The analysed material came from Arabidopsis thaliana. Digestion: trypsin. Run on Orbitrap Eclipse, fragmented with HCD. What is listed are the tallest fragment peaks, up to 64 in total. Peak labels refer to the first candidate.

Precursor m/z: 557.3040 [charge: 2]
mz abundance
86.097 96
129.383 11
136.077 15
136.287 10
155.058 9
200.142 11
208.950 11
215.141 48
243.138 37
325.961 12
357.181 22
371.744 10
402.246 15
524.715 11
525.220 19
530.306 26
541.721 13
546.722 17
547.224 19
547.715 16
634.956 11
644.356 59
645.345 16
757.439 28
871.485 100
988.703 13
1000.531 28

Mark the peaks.
402.246 y_3, 530.306 y_4, 644.356 y_5, 757.439 y_6, 871.485 y_7, 1000.531 y_8, 243.138 b_2, 357.181 b_3, 215.141 a_2, 86.097 immonium L/I

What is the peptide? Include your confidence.
IENLNQNIR (confident, 99%)

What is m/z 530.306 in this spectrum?
The m/z 530.306 peak is y_4, meaning the last 4 residues (QNIR), charge 1+.

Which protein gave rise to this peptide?
Probable aldo-keto reductase 2 (AGD2, Q84M96), residues 289 to 297; it is shared, with other genes numbering 5.

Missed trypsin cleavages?
No.

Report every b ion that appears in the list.
b2 and b3.